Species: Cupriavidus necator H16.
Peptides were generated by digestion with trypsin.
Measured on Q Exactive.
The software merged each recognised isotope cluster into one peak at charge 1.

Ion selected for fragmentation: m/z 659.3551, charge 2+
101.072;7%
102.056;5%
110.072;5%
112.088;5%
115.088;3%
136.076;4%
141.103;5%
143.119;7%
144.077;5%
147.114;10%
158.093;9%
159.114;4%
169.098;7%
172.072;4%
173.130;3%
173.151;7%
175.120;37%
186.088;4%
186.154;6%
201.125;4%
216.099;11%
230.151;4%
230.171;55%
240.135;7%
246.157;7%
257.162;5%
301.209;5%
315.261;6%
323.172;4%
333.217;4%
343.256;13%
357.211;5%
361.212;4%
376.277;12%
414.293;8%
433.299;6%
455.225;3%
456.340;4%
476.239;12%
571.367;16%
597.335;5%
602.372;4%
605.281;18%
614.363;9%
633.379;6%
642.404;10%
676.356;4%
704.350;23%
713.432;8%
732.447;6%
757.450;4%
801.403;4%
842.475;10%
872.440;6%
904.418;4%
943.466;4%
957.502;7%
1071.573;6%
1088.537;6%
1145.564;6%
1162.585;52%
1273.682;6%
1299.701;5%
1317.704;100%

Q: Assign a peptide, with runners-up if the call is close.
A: [TMT6plex]-MDEVPAATVR
How sure: 99%

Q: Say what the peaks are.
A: {"102.056": "imm E", "112.088": "imm R-NH3", "158.093": "y1-NH3", "175.120": "y1", "230.171": "whole tag", "240.135": "internal-PAA", "257.162": "y2-NH3", "333.217": "a1", "361.212": "b1", "476.239": "b2", "597.335": "y6-NH3", "605.281": "b3", "614.363": "y6", "676.356": "a4", "704.350": "b4", "713.432": "y7", "801.403": "b5", "842.475": "y8", "872.440": "b6", "957.502": "y9", "1317.704": "precursor"}

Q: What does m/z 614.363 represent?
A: The peak at m/z 614.363 belongs to y6, i.e. the last 6 residues (PAATVR), charge 1+.

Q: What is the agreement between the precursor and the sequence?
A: The m/z calculates to 659.3553, so the error is -0.4 ppm.